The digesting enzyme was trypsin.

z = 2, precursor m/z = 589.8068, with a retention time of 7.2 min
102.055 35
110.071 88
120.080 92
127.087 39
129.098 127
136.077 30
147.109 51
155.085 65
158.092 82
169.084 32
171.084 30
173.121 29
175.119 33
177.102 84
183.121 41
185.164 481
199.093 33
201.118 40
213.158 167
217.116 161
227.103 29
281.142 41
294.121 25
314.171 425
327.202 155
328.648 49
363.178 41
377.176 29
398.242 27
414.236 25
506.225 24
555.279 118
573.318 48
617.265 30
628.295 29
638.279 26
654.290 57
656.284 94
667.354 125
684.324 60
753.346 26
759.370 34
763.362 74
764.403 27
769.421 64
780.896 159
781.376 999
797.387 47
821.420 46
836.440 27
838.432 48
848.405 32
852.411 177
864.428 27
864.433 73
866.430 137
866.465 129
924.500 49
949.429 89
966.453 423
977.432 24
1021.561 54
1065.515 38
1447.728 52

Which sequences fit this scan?
1. LVNAPEGSYTK	secure

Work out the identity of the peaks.
555.279 [y5+], 684.324 [y6+], 781.376 [y7+], 852.411 [y8+], 966.453 [y9+], 1065.515 [y10+], 213.158 [b2+], 327.202 [b3+], 398.242 [b4+], 763.362 [y7-H2O+], 949.429 [y9-NH3+], 185.164 [a2+], 227.103 [internal-PE], 102.055 [immonium E], 136.077 [immonium Y]